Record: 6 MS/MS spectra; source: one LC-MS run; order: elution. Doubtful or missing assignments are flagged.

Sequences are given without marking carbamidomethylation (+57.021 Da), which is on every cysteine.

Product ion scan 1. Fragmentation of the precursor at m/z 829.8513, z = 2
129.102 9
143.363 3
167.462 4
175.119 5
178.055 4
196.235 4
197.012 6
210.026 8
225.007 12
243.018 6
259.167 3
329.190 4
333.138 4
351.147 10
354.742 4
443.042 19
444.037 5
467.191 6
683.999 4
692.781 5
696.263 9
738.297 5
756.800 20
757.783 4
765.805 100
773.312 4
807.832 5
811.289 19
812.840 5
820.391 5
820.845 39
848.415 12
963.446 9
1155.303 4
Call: IAMENDDGRTEEEK and a sodium ion in place of a proton (+21.982 Da), position not fixed by the fragments
Probability: 0.40
Peak annotations: 129.102 [y1-H2O] | 467.191 [b4] | 696.263 [b6] | 756.800 [b13^2+] | 773.312 [y13^2+] | 811.289 [b7] | 820.845 [parent-H2O^2+] | 848.415 [y7] | 963.446 [y8]

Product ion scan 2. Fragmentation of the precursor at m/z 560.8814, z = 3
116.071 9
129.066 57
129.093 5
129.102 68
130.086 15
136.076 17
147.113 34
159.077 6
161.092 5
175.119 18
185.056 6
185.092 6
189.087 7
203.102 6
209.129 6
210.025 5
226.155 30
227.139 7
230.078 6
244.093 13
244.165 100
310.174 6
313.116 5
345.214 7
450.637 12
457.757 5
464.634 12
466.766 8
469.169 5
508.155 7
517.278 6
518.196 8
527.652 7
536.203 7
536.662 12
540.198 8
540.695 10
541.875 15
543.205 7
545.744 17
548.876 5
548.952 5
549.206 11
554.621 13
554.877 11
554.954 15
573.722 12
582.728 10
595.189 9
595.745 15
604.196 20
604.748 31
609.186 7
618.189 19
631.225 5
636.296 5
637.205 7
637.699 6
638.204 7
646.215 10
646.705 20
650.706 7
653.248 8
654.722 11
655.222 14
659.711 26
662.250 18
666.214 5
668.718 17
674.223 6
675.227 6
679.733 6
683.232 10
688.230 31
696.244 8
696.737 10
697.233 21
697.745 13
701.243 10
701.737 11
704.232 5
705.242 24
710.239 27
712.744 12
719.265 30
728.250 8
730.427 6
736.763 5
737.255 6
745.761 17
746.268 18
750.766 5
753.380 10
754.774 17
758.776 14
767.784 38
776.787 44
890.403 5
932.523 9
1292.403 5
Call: GADNDGSGSESGYTTPK with a calcium ion in place of two protons (+37.947 Da) (unlocalised)
Probability: 0.90
Peak annotations: 129.066 [b2] | 129.102 [y1-H2O] | 130.086 [y1-NH3] | 136.076 [imm. Y] | 147.113 [y1] | 226.155 [y2-H2O] | 227.139 [y2-NH3] | 244.093 [b3] | 244.165 [y2] | 345.214 [y3] | 518.196 [y15^3+] | 541.875 [y16^3+] | 554.877 [parent-H2O^3+] | 604.748 [y12^2+] | 653.248 [y13-H2O^2+] | 662.250 [y13^2+] | 753.380 [y7] | 767.784 [y15-H2O^2+] | 776.787 [y15^2+]

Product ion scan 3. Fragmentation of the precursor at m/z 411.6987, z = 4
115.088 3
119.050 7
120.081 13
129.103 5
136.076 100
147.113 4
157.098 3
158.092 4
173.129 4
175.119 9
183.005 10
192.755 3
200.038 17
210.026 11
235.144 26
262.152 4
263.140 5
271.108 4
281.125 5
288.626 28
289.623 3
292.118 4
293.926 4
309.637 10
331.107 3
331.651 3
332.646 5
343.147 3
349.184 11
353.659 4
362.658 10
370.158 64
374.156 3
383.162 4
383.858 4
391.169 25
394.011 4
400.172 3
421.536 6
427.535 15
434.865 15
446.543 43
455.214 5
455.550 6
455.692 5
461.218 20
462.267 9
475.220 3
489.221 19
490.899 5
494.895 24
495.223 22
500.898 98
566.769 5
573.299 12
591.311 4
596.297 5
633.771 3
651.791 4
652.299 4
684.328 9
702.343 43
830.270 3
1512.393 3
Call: VYTMGPPREELSSR + a sodium ion in place of a proton (+21.982 Da) (site open)
Probability: 0.90
Peak annotations: 136.076 [imm. Y] | 158.092 [y1-NH3] | 175.119 [y1] | 235.144 [a2] | 262.152 [y2] | 263.140 [b2] | 349.184 [y3] | 362.658 [y6-H2O^2+] | 383.858 [y10^3+] | 427.535 [y11^3+] | 461.218 [y12^3+] | 462.267 [y4] | 495.223 [b4] | 566.769 [y10-NH3^2+] | 573.299 [y5-H2O] | 591.311 [y5]

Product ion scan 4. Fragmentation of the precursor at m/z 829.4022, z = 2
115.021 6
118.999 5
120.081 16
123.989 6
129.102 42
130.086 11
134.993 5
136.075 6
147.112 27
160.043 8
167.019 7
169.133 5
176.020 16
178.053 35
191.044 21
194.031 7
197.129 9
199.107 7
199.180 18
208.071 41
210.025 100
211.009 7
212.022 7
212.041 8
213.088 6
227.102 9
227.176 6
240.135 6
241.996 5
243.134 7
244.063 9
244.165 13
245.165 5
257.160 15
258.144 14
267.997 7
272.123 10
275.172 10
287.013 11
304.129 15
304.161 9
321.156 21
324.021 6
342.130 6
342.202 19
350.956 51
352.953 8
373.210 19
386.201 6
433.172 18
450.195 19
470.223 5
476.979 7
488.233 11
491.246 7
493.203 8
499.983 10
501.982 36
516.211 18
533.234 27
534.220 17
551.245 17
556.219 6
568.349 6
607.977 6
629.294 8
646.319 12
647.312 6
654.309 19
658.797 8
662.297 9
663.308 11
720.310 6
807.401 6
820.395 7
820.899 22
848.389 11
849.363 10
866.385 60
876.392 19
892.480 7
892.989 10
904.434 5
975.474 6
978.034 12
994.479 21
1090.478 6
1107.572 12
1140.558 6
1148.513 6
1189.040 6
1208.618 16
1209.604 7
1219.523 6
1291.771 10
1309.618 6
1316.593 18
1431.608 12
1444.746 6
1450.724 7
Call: none found

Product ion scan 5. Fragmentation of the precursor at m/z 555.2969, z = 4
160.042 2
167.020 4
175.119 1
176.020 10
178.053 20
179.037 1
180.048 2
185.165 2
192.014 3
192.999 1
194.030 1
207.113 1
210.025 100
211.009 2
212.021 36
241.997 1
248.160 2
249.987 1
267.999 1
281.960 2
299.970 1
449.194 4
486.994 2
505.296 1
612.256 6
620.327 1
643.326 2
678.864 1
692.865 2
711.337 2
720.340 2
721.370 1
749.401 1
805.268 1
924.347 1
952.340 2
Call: LVEKLPVPQNEVITDASVTK plus a calcium ion in place of two protons (+37.947 Da), site not determined
Probability: 0.40
Peak annotations: 185.165 [a2] | 248.160 [y2] | 505.296 [y5] | 620.327 [y6] | 643.326 [b11^2+] | 692.865 [b12^2+] | 711.337 [y13-H2O^2+] | 720.340 [y13^2+] | 721.370 [y7] | 749.401 [b13^2+]

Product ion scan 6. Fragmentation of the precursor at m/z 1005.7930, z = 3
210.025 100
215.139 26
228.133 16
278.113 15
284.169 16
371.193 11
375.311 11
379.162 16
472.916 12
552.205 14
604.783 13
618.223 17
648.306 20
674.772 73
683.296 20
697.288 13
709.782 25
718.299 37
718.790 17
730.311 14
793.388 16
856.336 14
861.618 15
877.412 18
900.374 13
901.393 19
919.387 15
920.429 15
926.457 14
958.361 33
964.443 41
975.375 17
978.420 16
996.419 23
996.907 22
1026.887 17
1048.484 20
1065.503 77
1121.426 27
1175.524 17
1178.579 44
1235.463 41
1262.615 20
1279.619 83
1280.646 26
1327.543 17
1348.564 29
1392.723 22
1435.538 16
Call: TPQN[-17.0265]SADCTYNLSSTLTLTSTQYNSHK
Probability: 0.30
Competing matches: TPQ[-17.0265]NSADCTYNLSSTLTLTSTQYNSHK (0.25); TPQNSADCTYN[-17.0265]LSSTLTLTSTQYNSHK (0.10)
Peak annotations (top candidate): 215.139 [int(TL)] | 228.133 [int(NL)] | 278.113 [int(YN)] | 284.169 [y2] | 379.162 [int(TYN)] | 648.306 [y5] | 697.288 [b7] | 877.412 [y7] | 958.361 [b9] | 964.443 [y8] | 1048.484 [y9-NH3] | 1065.503 [y9] | 1121.426 [b10] | 1178.579 [y10] | 1235.463 [b11] | 1262.615 [y11-NH3] | 1279.619 [y11] | 1348.564 [b12] | 1392.723 [y12]

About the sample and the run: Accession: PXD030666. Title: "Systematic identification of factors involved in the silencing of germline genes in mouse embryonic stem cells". The analysed material came from Mus musculus. Experimental condition: material: embryonic stem cells; genotype: Usp7 knockout; treatment: anti-USP7 immunoprecipitation; extract: USP7 immunoprecipitate. Enzyme: trypsin. Mass spectrometer used: Q Exactive Plus.